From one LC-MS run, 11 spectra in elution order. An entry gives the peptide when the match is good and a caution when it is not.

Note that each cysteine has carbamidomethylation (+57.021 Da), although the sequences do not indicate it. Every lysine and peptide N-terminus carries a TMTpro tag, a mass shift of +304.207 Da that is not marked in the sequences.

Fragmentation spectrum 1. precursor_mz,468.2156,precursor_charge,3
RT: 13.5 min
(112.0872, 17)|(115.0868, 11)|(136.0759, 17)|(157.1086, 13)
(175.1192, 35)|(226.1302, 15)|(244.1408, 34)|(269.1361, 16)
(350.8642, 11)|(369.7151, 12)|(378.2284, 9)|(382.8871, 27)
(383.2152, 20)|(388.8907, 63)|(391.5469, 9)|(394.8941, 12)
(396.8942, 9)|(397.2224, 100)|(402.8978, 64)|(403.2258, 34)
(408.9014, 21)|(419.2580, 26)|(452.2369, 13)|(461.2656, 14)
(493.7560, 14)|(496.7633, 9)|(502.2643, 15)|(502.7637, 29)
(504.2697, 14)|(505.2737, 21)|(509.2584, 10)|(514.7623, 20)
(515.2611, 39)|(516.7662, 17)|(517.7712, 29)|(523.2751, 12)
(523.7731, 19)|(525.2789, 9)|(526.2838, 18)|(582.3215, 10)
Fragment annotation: 175.1192 = y1, 419.2580 = b2, 582.3215 = b3, 369.7151 = b4++, 157.1086 = y1-H2O, 244.1408 = y2-H3PO4, 112.0872 = immonium R-NH3, 136.0759 = immonium Y
Top hit: GGYRS[+79.9663]RS[+79.9663]R (high)
Precursor mass error: +0.7 ppm

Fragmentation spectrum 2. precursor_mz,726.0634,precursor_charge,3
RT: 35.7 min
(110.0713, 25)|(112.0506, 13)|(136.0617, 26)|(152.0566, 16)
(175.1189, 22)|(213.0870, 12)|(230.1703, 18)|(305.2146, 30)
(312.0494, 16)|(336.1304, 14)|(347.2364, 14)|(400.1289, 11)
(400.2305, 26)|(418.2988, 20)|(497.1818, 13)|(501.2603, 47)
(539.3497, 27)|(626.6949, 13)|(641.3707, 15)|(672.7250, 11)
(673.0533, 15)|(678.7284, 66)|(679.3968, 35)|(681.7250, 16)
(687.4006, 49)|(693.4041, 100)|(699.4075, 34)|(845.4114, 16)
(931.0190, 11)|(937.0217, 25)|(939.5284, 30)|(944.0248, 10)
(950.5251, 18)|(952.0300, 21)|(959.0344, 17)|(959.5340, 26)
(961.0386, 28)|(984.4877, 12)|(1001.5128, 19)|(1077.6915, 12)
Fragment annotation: 175.1189 = y1, 400.2305 = y3, 1001.5128 = y9, 501.2603 = y9++, 418.2988 = b1, 984.4877 = y9-NH3, 1077.6915 = b5-H3PO4, 539.3497 = b5-H3PO4++, 693.4041 = precursor-H3PO4+++, 305.2146 = intact tag
Top hit: LKGTS[+79.9663]PSSSSRPQR (fairly high)
Precursor mass error: +1.2 ppm

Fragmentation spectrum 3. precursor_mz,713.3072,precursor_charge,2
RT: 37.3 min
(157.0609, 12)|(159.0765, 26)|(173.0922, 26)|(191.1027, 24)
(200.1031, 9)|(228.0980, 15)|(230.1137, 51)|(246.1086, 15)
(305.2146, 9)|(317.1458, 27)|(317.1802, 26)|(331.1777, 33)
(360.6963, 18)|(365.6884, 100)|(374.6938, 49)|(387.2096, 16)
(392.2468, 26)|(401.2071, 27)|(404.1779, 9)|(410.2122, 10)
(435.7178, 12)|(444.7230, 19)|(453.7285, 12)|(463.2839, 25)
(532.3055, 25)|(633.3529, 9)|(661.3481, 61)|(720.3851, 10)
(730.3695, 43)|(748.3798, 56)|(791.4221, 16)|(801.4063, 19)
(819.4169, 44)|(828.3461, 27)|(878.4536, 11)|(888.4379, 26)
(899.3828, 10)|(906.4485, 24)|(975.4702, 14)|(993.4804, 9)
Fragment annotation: 191.1027 = y2, 392.2468 = b1, 463.2839 = b2, 173.0922 = y2-H2O, 230.1137 = y3-H2O, 317.1458 = y4-H2O, 404.1779 = y5-H2O, 532.3055 = b3-H3PO4, 661.3481 = b4-H3PO4, 748.3798 = b5-H3PO4, 828.3461 = b5-H2O, 819.4169 = b6-H3PO4, 899.3828 = b6-H2O, 906.4485 = b7-H3PO4, 993.4804 = b8-H3PO4, 159.0765 = int(SA), 228.0980 = int(SAS-H2O), 246.1086 = int(SAS), 305.2146 = intact tag
Top hit: SAS[+79.9663]ESASSSGTA (high)
Precursor mass error: +0.4 ppm

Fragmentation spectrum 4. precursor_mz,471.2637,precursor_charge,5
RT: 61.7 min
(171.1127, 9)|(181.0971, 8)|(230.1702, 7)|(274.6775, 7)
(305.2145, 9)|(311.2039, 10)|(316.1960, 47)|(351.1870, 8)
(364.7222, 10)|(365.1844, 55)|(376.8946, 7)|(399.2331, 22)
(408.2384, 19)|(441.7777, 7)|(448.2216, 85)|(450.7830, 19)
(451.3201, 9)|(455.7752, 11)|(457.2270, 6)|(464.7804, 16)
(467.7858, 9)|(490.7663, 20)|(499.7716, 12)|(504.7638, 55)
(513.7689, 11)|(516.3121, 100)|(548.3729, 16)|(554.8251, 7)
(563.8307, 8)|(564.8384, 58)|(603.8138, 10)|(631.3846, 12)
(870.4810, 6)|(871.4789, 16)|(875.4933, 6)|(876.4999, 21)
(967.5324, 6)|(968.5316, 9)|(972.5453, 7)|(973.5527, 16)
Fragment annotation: 451.3201 = y1, 548.3729 = y2, 467.7858 = y5++, 516.3121 = y6++, 564.8384 = y7++, 376.8946 = y7+++, 274.6775 = b2++, 365.1844 = b3++, 457.2270 = b5++, 513.7689 = b6++, 631.3846 = b3-H3PO4, 316.1960 = b3-H3PO4++, 364.7222 = b4-H3PO4++, 408.2384 = b5-H3PO4++, 448.2216 = b5-H2O++, 464.7804 = b6-H3PO4++, 504.7638 = b6-H2O++, 563.8307 = b8-H3PO4++, 603.8138 = b8-H2O++, 305.2145 = intact tag
Top hit: SRT[+79.9663]PSLPTPPTREPK (high)
Precursor mass error: -1.6 ppm

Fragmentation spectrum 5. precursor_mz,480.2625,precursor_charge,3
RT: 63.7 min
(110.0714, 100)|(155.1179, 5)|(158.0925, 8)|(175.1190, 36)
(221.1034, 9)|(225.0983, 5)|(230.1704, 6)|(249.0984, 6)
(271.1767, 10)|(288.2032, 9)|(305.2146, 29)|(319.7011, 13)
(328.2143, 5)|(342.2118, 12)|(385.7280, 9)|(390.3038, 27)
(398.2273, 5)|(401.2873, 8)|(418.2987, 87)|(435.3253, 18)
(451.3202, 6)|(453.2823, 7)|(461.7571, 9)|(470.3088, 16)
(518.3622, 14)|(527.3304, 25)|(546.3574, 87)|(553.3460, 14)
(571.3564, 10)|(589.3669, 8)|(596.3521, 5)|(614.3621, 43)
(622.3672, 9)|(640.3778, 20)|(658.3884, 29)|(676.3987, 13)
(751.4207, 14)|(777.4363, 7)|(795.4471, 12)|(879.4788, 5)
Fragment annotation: 175.1190 = y1, 288.2032 = y2, 401.2873 = y3, 418.2987 = b1, 546.3574 = b2, 342.2118 = b3++, 385.7280 = b4++, 158.0925 = y1-NH3, 271.1767 = y2-NH3, 470.3088 = y4-H3PO4, 571.3564 = y5-H3PO4, 658.3884 = y6-H3PO4, 795.4471 = y7-H3PO4, 398.2273 = y7-H3PO4++, 390.3038 = a1, 518.3622 = a2, 225.0983 = int(HS), 110.0714 = immonium H, 305.2146 = intact tag
Top hit: LQHSTS[+79.9663]ILR (fairly high); LQHS[+79.9663]TSILR (very low); LQHST[+79.9663]SILR (very low)
Too few site-determining ions to place the modification firmly.
Precursor mass error: -0.6 ppm

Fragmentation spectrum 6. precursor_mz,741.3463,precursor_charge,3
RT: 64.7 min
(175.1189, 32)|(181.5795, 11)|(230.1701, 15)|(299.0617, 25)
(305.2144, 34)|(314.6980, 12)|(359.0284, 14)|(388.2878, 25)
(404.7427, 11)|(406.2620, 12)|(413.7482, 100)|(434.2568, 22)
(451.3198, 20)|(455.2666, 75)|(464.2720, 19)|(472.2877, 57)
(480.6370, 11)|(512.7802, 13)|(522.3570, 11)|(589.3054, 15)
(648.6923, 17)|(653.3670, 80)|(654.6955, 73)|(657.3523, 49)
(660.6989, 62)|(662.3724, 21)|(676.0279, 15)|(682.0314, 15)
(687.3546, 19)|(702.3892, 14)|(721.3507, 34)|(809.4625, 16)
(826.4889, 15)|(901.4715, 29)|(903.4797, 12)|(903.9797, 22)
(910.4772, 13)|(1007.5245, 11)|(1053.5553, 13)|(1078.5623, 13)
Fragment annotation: 175.1189 = y1, 472.2877 = y4, 314.6980 = y5++, 826.4889 = y7, 413.7482 = y7++, 434.2568 = b1, 809.4625 = y7-NH3, 404.7427 = y7-H2O++, 512.7802 = y9-H3PO4++, 653.3670 = y12-H3PO4++, 721.3507 = b4-H3PO4, 406.2620 = a1, 305.2144 = intact tag
Top hit: EM[+15.9949]GT[+79.9663]PLADT[+79.9663]PTRPVTR (fairly high)
Precursor mass error: -0.2 ppm

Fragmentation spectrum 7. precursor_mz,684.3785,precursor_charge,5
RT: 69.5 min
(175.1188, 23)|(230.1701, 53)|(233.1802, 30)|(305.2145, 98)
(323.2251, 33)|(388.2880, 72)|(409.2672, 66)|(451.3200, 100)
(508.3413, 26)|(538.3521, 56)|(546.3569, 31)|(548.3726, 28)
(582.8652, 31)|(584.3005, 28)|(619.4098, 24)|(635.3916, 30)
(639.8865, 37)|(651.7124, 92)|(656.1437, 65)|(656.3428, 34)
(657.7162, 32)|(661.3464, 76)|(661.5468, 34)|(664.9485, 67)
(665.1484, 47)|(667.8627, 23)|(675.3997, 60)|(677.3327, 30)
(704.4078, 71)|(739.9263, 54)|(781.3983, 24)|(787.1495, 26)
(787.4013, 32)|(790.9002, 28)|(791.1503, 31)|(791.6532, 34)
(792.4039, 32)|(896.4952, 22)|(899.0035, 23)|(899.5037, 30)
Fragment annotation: 451.3200 = y1, 538.3521 = y2, 582.8652 = b6++, 639.8865 = b8++, 704.4078 = b9++, 739.9263 = b10++, 305.2145 = intact tag
Top hit: KLGAGEGGEASVS[+79.9663]PEKTSTTSK (very low); KLGAGEGGEASVSPEKTSTT[+79.9663]SK (very low); KLGAGEGGEASVSPEKTS[+79.9663]TTSK (very low); KLGAGEGGEASVSPEKTST[+79.9663]TSK (very low)
Too few site-determining ions to place the modification firmly.

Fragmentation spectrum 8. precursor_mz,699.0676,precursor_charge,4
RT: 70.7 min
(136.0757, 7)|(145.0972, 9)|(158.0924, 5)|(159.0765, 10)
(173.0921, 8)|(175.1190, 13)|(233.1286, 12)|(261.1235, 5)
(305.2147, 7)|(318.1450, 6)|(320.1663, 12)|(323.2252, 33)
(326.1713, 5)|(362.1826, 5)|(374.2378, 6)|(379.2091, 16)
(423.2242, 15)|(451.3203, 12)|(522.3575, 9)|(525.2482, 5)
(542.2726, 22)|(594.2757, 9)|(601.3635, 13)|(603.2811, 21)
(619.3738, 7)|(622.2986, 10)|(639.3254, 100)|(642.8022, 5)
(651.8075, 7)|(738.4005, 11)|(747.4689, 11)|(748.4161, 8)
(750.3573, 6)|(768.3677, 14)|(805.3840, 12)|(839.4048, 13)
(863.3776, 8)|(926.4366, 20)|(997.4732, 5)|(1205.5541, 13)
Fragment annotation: 175.1190 = y1, 379.2091 = y3, 542.2726 = y4, 639.3254 = y5, 320.1663 = y5++, 768.3677 = y6, 839.4048 = y7, 926.4366 = y8, 997.4732 = y9, 863.3776 = b13++, 158.0924 = y1-NH3, 362.1826 = y3-NH3, 622.2986 = y5-NH3, 750.3573 = y6-H2O, 1205.5541 = b9-H3PO4, 603.2811 = b9-H3PO4++, 651.8075 = b10-H3PO4++, 145.0972 = int(AT-CO), 159.0765 = int(AS), 173.0921 = int(AT), 233.1286 = int(PY-CO), 261.1235 = int(PY), 318.1450 = int(PYG), 326.1713 = int(PID), 423.2242 = int(PPID), 136.0757 = immonium Y, 305.2147 = intact tag
Top hit: TATCHSSSS[+79.9663]PPIDAASAEPYGFR (low); T[+79.9663]ATCHSSSSPPIDAASAEPYGFR (very low); TATCHSSS[+79.9663]SPPIDAASAEPYGFR (very low); TATCHS[+79.9663]SSSPPIDAASAEPYGFR (very low)
Too few site-determining ions to place the modification firmly.

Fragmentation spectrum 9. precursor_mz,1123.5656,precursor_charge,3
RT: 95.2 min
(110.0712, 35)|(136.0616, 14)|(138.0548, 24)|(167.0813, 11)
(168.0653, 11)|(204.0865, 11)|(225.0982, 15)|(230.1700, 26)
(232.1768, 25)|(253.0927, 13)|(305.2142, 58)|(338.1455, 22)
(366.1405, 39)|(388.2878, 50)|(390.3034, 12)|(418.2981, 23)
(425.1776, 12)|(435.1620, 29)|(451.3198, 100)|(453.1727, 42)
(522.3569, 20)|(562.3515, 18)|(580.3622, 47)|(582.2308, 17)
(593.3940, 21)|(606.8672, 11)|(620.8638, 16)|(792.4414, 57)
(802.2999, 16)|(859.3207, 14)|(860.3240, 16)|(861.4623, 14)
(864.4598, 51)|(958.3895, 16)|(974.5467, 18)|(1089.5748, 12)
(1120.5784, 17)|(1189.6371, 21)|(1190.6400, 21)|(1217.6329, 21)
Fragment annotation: 451.3198 = y1, 580.3622 = y2, 792.4414 = y4, 418.2981 = b1, 620.8638 = b5++, 864.4598 = b10++, 562.3515 = y2-H2O, 861.4623 = y5-H3PO4, 974.5467 = y6-H3PO4, 1089.5748 = y7-H3PO4, 1217.6329 = y9-H3PO4, 390.3034 = a1, 305.2142 = intact tag
Top hit: LKETCVSGEDPTQGADLS[+79.9663]PDEK (fairly high)
Precursor mass error: +2.2 ppm

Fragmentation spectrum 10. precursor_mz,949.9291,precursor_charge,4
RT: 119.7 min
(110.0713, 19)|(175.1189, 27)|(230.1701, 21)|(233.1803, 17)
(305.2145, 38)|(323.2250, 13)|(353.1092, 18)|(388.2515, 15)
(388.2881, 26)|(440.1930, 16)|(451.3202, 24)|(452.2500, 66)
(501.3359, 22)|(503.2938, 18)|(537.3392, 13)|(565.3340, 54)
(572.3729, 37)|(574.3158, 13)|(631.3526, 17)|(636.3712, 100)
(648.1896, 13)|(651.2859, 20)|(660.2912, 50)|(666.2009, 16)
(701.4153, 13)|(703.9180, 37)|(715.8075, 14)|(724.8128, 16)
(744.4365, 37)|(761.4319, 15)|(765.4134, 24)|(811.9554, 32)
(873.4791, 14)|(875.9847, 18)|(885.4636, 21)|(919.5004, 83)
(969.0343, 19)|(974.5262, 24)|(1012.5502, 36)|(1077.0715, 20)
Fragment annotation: 175.1189 = y1, 503.2938 = y4, 631.3526 = y5, 744.4365 = y6, 873.4791 = y7, 974.5262 = y8, 703.9180 = y9++, 761.4319 = y10++, 811.9554 = y11++, 875.9847 = y12++, 919.5004 = y13++, 969.0343 = y14++, 1012.5502 = y15++, 1077.0715 = y16++, 452.2500 = b1, 565.3340 = b2, 636.3712 = b3, 765.4134 = b4, 501.3359 = b2-CH4SO, 572.3729 = b3-CH4SO, 701.4153 = b4-CH4SO, 537.3392 = a2, 305.2145 = intact tag
Top hit: M[+15.9949]LAES[+79.9663]DES[+79.9663]GDEESVSQTDKTELQNTLR (fairly high)
Precursor mass error: -1.6 ppm

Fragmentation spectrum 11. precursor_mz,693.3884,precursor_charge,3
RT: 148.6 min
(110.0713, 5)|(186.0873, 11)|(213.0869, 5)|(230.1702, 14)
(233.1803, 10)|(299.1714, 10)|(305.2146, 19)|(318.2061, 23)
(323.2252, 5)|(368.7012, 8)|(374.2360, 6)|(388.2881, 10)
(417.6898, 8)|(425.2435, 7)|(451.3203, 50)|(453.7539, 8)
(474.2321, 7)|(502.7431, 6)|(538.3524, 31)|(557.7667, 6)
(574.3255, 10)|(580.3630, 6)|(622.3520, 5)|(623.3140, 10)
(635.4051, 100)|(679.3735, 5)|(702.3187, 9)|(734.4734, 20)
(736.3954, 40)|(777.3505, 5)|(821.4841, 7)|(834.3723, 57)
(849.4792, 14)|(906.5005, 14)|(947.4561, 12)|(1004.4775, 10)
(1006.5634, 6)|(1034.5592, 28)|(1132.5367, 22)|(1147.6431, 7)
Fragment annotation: 451.3203 = y1, 538.3524 = y2, 635.4051 = y3, 318.2061 = y3++, 734.4734 = y4, 777.3505 = b4, 834.3723 = b5, 947.4561 = b6, 1004.4775 = b7, 1132.5367 = b8, 622.3520 = b3-H3PO4, 702.3187 = b3-H2O, 679.3735 = b4-H3PO4, 736.3954 = b5-H3PO4, 849.4792 = b6-H3PO4, 906.5005 = b7-H3PO4, 1034.5592 = b8-H3PO4, 1147.6431 = b9-H3PO4, 186.0873 = int(GQ), 299.1714 = int(LGQ), 305.2146 = intact tag
Top hit: S[+79.9663]FTGGLGQLVVPSK (fairly high)
Precursor mass error: -1.7 ppm

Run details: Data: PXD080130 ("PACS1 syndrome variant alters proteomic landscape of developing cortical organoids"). Sample from Homo sapiens. The sample: material: cortical organoids. Peptides were produced with trypsin as the protease. Setup: Orbitrap Fusion Lumos, HCD.